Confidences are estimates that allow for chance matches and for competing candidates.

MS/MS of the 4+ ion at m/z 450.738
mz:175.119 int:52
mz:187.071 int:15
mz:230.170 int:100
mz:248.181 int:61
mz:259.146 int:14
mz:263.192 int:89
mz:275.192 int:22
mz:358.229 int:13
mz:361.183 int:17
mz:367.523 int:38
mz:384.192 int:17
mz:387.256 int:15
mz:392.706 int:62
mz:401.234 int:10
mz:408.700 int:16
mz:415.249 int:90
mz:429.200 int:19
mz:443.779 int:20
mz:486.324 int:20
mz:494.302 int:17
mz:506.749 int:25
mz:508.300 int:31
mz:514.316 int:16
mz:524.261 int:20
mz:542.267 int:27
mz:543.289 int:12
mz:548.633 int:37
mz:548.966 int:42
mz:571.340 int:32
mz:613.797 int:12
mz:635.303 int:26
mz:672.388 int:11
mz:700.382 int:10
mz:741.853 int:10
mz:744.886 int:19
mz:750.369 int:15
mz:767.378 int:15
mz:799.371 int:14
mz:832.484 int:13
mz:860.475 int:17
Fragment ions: 175.119 -> y1 | 361.183 -> y3 | 259.146 -> y4++ | 408.700 -> y7++ | 367.523 -> y10+++ | 750.369 -> y15++ | 358.229 -> b2 | 415.249 -> b3 | 514.316 -> b4 | 571.340 -> b5 | 700.382 -> b6 | 799.371 -> y7-NH3 | 506.749 -> y9-NH3++ | 542.267 -> y10-NH3++ | 635.303 -> y12-NH3++ | 741.853 -> y15-NH3++ | 387.256 -> a3 | 486.324 -> a4 | 672.388 -> a6 | 230.170 -> tag ion
Match: (tmt)-AGGVGEAGRP(ox)GERGER (70%)
Neutral mass: 1798.923 Da

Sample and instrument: Biological source: Homo sapiens. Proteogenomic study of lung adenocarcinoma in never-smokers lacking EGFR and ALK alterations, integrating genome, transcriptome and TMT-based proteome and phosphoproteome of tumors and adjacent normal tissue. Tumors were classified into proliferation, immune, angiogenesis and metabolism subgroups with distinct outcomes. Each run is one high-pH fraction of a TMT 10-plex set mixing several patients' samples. The peptides come from proteins digested with trypsin. Data were collected with HCD fragmentation on Q Exactive.